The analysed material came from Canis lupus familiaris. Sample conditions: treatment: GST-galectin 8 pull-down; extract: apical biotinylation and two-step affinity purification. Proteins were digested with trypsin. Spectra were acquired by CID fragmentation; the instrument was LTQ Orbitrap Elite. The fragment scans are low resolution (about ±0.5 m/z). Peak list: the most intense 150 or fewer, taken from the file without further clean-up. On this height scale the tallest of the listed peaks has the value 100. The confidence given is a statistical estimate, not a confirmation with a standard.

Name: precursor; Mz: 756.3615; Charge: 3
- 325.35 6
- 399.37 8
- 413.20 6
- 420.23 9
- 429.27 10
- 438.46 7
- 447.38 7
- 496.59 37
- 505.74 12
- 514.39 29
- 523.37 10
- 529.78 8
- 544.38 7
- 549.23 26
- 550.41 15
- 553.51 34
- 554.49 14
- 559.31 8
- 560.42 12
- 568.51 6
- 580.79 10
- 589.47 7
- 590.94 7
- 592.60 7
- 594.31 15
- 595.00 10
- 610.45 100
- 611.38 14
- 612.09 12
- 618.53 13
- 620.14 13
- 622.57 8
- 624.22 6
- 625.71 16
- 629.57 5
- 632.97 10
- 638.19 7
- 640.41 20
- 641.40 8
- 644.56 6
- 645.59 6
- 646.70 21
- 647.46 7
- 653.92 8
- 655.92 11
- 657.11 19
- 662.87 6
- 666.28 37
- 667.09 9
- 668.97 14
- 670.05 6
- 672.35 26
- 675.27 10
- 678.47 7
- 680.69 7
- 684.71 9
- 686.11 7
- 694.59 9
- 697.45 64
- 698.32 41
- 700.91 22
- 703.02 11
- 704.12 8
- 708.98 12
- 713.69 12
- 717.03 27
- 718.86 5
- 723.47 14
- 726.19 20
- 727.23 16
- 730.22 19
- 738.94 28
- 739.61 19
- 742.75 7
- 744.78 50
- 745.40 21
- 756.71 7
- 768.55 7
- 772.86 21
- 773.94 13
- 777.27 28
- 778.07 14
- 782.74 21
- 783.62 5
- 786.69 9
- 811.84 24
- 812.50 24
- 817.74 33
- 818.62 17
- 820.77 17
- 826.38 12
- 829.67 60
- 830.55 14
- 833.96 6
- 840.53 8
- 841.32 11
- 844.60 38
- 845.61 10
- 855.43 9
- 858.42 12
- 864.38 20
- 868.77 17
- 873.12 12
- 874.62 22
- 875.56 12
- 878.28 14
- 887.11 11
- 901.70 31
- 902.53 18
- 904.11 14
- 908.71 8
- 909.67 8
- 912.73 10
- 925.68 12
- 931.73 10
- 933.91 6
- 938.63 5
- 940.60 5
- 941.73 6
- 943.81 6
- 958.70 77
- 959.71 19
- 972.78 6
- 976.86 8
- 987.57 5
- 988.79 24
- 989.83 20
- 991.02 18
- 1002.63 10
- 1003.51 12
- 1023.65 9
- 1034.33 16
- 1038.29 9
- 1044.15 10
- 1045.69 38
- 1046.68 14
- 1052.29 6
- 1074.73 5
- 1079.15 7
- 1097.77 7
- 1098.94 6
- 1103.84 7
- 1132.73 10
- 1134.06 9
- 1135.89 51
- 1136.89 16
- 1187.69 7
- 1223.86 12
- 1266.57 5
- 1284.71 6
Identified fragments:
- y4, 496.59
- y5 +G, 553.51
- y6 +G, 610.45
- y8 +FS, 844.60
- y9 +G, 901.70
- y10 +G, 958.70
- y11 +S, 1045.69
- y12 +S, 1132.73
- y14++ +GF, 668.97
- y16++ +GG, 726.19
- y17++ +I, 782.74
- y18++ +S, 826.38
- y22++, 1034.33
- b5, 560.42
- b8 +GSI, 817.74
- b9 +G, 874.62
- b10 +G, 931.73
- b11 +G, 988.79
- b12 +F, 1135.89
- b12++, 568.51
- b13++ +S, 612.09
- b18++, 829.67
- y6-H2O, 592.60
- y7 or y15++, 697.45
- y5 isotope, 554.49
- y6 isotope, 611.38
- b8 isotope, 818.62
- y8 isotope, 845.61
- b9 isotope, 875.56
- y9 isotope, 902.53
- y10 isotope, 959.71
- y11 isotope, 1046.68
- b12 isotope, 1136.89
Interpretation: ISSSK[+57.0215]GSIGGGFSSGGFSGGSFSR
Estimated confidence: very weak
Runners-up: ISSSK[+57.0215]GSLGGGFSSGGFSGGSFSR (very weak)
The sequence fits with Ile and with Leu.
Neutral mass: 2266.063 Da